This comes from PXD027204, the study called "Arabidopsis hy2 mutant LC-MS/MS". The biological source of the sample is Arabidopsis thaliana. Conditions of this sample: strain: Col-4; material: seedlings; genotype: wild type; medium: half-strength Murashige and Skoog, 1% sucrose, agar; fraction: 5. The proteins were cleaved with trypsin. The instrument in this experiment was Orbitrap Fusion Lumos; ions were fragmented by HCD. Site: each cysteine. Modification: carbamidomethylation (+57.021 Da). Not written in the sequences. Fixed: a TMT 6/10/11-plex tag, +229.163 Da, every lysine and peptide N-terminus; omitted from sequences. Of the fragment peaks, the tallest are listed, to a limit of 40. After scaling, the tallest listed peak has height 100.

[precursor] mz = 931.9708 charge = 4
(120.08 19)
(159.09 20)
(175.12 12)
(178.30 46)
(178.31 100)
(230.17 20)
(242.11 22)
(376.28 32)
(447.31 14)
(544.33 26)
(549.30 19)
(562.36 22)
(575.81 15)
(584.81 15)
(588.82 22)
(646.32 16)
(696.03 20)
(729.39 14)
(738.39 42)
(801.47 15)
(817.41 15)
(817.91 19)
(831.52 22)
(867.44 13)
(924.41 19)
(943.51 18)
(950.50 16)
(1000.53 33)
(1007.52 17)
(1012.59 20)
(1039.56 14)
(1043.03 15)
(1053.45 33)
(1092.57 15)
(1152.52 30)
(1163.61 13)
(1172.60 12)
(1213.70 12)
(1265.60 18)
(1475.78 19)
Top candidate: TVNPSGGTGPAIILGSFQQQNYLVEYDLENDR - very likely, 90%
Calculated mass: 3723.8583 Da | Precursor error: -1.1 ppm | Matched intensity: 30% | Order not shown by the fragments: T1-N3, P4-T8, P10-Y22, Y26-D27, L28-D31
Fragment ions: 175.12: y1 | 646.32: y5 | 924.41: y7 | 1053.45: y8 | 1152.52: y9 | 1265.60: y10 | 544.33: b3 | 943.51: b8 | 1000.53: b9 | 242.11: int PSG | 120.08: Imm-F | 230.17: tag ion